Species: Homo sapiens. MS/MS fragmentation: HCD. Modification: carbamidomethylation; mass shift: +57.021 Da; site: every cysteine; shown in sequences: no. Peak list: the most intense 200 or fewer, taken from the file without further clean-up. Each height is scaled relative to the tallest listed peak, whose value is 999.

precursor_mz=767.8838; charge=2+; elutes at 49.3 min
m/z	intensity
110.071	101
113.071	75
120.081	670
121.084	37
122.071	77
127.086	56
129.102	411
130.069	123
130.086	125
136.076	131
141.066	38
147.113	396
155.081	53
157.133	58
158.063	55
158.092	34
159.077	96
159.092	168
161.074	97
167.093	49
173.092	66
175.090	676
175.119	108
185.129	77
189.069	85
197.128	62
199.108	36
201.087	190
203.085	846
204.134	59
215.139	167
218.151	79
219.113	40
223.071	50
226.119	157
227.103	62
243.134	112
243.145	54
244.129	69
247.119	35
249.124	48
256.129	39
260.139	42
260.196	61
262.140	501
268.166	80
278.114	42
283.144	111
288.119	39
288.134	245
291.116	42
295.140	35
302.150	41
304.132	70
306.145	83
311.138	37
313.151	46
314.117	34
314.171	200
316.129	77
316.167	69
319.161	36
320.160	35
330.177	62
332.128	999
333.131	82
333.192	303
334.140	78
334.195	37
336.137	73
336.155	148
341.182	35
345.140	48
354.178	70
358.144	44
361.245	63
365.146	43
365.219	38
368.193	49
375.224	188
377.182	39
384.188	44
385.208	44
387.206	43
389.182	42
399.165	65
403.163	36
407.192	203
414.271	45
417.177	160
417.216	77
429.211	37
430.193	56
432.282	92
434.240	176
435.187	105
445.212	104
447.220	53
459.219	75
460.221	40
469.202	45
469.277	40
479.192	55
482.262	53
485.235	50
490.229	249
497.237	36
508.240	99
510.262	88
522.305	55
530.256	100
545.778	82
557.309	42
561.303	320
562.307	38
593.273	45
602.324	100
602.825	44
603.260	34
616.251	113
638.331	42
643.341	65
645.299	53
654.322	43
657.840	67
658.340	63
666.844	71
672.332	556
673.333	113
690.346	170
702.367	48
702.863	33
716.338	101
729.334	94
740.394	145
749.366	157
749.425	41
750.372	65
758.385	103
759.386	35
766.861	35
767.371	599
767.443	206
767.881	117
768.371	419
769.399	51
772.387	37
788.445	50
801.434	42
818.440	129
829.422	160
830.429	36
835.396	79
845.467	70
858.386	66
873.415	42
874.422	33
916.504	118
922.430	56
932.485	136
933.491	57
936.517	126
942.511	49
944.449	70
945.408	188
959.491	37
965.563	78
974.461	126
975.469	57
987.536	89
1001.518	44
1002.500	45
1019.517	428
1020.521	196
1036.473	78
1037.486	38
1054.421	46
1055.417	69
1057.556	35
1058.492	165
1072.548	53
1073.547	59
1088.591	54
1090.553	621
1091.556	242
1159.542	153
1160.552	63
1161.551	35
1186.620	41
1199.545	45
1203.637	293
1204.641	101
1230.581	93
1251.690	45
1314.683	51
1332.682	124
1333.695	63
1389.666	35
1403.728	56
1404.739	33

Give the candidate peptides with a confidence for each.
* MAELASNKEWLDK (99%)

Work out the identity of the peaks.
129.102 = y1-H2O, 130.086 = y1-NH3, 141.066 = int. AS-H2O, 147.113 = y1, 157.133 = int. LA-CO, 159.077 = int. AS, 159.092 = immonium W, 173.092 = int. AE-CO, 175.090 = a2, 185.129 = int. LA, 201.087 = int. AE, 203.085 = b2, 215.139 = int. EL-CO, 243.134 = int. EL, 243.145 = int. NK, 244.129 = y2-H2O, 262.140 = y2, 288.134 = int. EW-CO, 304.132 = a3, 314.117 = b3-H2O, 314.171 = int. AEL, 316.129 = int. EW, 330.177 = int. SNK, 332.128 = b3, 333.131 = b3 isotope, 375.224 = y3, 385.208 = int. AELA, 417.216 = a4, 429.211 = int. EWL, 445.212 = b4, 459.219 = int. SNKE, 460.221 = int. SNKE isotope, 510.262 = y8++, 545.778 = y9++, 557.309 = int. KEWL, 561.303 = y4, 562.307 = y4 isotope, 602.324 = y10++, 602.825 = y10++ isotope, 657.840 = y11-H2O++, 658.340 = y11-H2O++ isotope, 666.844 = y11++, 672.332 = y5-H2O, 673.333 = y5-H2O isotope, 690.346 = y5, 702.367 = y12++, 702.863 = y12++ isotope, 767.881 = parent++, 818.440 = y6, 932.485 = y7, 933.491 = y7 isotope, 974.461 = b9, 975.469 = b9 isotope, 1019.517 = y8, 1020.521 = y8 isotope, 1072.548 = y9-H2O, 1073.547 = y9-H2O isotope, 1090.553 = y9, 1091.556 = y9 isotope, 1186.620 = y10-NH3, 1203.637 = y10, 1204.641 = y10 isotope, 1332.682 = y11, 1333.695 = y11 isotope, 1403.728 = y12, 1404.739 = y12 isotope

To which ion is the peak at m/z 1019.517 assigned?
It is y8 at m/z 1019.517: the last 8 residues (SNKEWLDK), charge 1+.

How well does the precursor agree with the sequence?
Using the theoretical m/z of 767.8821, one obtains an error of +2.2 ppm.